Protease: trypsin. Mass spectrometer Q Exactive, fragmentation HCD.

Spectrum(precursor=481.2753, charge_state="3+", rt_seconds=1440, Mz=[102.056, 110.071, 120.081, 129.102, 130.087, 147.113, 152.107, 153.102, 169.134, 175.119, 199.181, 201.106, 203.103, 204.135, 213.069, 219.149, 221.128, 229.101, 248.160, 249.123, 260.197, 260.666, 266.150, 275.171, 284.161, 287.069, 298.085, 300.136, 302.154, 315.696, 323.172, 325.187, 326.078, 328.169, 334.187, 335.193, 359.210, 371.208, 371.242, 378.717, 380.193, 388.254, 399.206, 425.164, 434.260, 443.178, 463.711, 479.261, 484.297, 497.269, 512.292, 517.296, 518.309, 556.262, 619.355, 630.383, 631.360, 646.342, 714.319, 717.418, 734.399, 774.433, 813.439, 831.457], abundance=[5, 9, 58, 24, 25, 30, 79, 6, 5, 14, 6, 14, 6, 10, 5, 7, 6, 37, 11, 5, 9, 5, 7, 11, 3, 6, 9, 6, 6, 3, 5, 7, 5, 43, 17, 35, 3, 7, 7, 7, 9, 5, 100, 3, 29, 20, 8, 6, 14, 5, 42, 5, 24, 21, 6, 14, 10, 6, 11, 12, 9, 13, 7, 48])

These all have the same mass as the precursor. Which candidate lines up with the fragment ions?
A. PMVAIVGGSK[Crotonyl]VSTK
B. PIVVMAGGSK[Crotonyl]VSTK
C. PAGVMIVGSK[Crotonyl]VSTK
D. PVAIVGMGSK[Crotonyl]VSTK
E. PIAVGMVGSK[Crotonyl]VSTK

(A)
The matched b and y ions number 14 for A, 10 for B, 10 for C, 9 for D and 9 for E.

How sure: 90%
Fragment assignments:
399.21  b4
831.46  y8
328.17  b3
512.29  b5
229.10  b2
335.19  y3
147.11  y1
434.26  y4
130.09  y1-NH3
129.10  y1-H2O
630.38  y5
484.30  a5
201.11  a2
774.43  y7
717.42  y6
248.16  y2
266.15  SK[Crotonyl]-H2O internal
378.72  y7-H2O^2
813.44  y8-H2O
371.21  a4
302.15  MVA internal
315.70  y5^2
284.16  SK[Crotonyl] internal
359.21  y6^2